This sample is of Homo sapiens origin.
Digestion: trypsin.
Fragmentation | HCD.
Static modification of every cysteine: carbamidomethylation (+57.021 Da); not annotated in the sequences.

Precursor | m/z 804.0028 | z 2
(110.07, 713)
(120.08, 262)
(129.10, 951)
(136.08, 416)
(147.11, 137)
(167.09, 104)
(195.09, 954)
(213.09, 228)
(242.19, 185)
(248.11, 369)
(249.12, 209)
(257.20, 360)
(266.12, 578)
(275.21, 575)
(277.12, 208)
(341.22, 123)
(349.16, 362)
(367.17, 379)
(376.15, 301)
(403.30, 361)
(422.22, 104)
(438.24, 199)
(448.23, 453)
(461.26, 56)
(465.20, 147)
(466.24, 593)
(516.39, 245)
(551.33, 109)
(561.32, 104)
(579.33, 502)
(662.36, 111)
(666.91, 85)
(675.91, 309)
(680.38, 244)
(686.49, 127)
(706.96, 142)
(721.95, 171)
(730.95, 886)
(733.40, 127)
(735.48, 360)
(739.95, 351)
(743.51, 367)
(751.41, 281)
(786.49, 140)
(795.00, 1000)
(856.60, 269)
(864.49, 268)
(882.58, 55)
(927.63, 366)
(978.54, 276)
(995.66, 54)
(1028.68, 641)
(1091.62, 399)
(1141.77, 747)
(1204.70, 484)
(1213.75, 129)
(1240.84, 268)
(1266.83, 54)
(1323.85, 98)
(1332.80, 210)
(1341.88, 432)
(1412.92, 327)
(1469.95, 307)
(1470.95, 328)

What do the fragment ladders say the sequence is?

The precursor at m/z 804.0028, charge 2+, has a neutral mass of 1605.991 Da.

y series read C-terminus first; origin at water plus a proton (19.018):
y1 147.11: +128.09 = K
y2 275.21: +128.10 = K
y3 403.30: +128.09 = K
y4 516.39: +113.09 = L/I
y6 686.49: +170.10 = a mass that would fit A + V, or G + L/I
y7 743.51: +57.02 = G
y8 856.60: +113.09 = L/I
y9 927.63: +71.03 = A
y10 1028.68: +101.05 = T
y11 1141.77: +113.09 = L/I
y12 1240.84: +99.07 = V
y13 1341.88: +101.04 = T
y14 1412.92: +71.04 = A
y15 1469.95: +57.03 = G
Difference between MH+ and the last y ion: 137.05 = H

The b series is read from the N-terminus and starts from a proton (1.007):
b2 195.09: +194.08 = a mass that would fit G + H
b3 266.12: +71.03 = A
b4 367.17: +101.05 = T
b5 466.24: +99.07 = V
b6 579.33: +113.09 = L/I
b7 680.38: +101.05 = T
b8 751.41: +71.03 = A
b9 864.49: +113.08 = L/I
b 978.54: +114.05 = a mass that would fit N, or G + G
b 1091.62: +113.08 = L/I
b 1204.70: +113.08 = L/I
b 1332.80: +128.10 = K
Subtract the last b ion from the whole peptide (MH+, less water): 256.19 = a mass that would fit K + K

The complement of y 686.49 lies 57.02 from b 978.54: G

The peptide HGATVLTALGGILKKK is the match, with a theoretical mass of 1605.993 Da. The masses do not tell L from I, so that choice is not read from the ladders.

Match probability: 0.99
Fragment ions:
110.07: immonium H
129.10: y1-H2O
147.11: y1
167.09: a2
195.09: b2
242.19: internal LK
248.11: b3-H2O
257.20: y2-H2O
266.12: b3
275.21: y2
341.22: internal LGGI
349.16: b4-H2O
367.17: b4
403.30: y3
438.24: a5
448.23: b5-H2O
461.26: b10^2
466.24: b5
516.39: y4
551.33: a6
561.32: b6-H2O
579.33: b6
662.36: b7-H2O
666.91: b14^2
680.38: b7
686.49: y6
706.96: y14^2
721.95: b15-H2O^2
730.95: b15^2
733.40: b8-H2O
735.48: y15^2
743.51: y7
751.41: b8
795.00: prec-H2O^2
856.60: y8
864.49: b9
927.63: y9
978.54: b11
1028.68: y10
1091.62: b12
1141.77: y11
1204.70: b13
1240.84: y12
1332.80: b14
1341.88: y13
1412.92: y14
1469.95: y15
1470.95: y15 M+1